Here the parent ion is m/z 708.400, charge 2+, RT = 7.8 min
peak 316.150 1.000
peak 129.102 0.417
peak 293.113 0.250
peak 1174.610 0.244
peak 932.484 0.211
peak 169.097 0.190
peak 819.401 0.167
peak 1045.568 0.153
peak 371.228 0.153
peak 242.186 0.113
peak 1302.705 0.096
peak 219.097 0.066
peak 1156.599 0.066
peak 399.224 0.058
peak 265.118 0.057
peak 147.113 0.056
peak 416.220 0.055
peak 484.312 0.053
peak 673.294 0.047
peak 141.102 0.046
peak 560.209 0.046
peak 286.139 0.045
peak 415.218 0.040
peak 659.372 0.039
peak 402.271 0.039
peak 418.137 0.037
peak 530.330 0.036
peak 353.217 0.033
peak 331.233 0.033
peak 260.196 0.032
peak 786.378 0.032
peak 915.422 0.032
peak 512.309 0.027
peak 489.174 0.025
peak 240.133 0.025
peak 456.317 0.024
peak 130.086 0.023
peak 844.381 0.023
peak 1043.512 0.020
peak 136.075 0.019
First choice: LKEIIC[Carbamidomethyl]EQAAIK
Estimated probability: 0.99
PTMs: carbamidomethylation on C6; Calculated monoisotopic mass: 1414.7854 Da; Cleavages seen: 11 of 11; Order not fixed by the main ion series: none
Marked peaks: 147.113 = y1, 260.196 = y2, 331.233 = y3, 402.271 = y4, 530.330 = y5, 659.372 = y6, 819.401 = y7, 932.484 = y8, 1045.568 = y9, 1174.610 = y10, 1302.705 = y11, 242.186 = b2, 371.228 = b3, 484.312 = b4, 1156.599 = b10, 129.102 = y1-H2O, 130.086 = y1-NH3, 353.217 = b3-H2O, 456.317 = a4, 418.137 = internal C[Carbamidomethyl]EQ, 489.174 = internal C[Carbamidomethyl]EQA

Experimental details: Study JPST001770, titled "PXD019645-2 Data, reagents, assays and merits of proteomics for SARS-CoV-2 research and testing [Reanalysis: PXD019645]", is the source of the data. Protease used: trypsin. The experiment used Orbitrap Fusion Lumos as its mass spectrometer.